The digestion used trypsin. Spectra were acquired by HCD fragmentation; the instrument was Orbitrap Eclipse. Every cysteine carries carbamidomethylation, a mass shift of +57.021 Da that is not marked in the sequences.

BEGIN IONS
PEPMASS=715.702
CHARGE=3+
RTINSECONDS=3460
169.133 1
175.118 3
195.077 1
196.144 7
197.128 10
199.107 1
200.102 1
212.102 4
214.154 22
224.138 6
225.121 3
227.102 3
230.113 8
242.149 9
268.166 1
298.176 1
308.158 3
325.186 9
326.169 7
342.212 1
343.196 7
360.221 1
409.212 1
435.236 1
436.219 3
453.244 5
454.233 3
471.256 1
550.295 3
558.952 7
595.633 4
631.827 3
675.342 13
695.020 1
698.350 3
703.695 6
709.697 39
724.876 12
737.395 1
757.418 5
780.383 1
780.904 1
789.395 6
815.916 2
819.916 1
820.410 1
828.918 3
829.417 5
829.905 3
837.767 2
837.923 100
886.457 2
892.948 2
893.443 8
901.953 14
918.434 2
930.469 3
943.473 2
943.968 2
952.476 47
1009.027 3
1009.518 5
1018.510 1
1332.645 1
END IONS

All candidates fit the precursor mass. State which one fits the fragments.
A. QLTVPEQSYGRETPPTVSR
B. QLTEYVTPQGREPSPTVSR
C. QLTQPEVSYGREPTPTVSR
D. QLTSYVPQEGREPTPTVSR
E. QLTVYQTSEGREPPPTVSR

C, which is QLTQPEVSYGREPTPTVSR.

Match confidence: 99%
Fragment matches:
175.12: y1
757.42: y7
886.46: y8
550.30: y10²⁺
631.83: y11²⁺
675.34: y12²⁺
724.88: y13²⁺
789.40: y14²⁺
837.92: y15²⁺
901.95: y16²⁺
952.48: y17²⁺
1009.03: y18²⁺
242.15: b2
343.20: b3
471.26: b4
892.95: b16²⁺
1332.65: y12-NH3
828.92: y15-H2O²⁺
829.42: y15-NH3²⁺
893.44: y16-NH3²⁺
943.47: y17-H2O²⁺
943.97: y17-NH3²⁺
224.14: b2-H2O
225.12: b2-NH3
325.19: b3-H2O
326.17: b3-NH3
453.24: b4-H2O
454.23: b4-NH3
214.15: a2
709.70: precursor-H2O³⁺
199.11: int PT
212.10: int TQ-H2O
227.10: int PE
230.11: int TQ
298.18: int PTV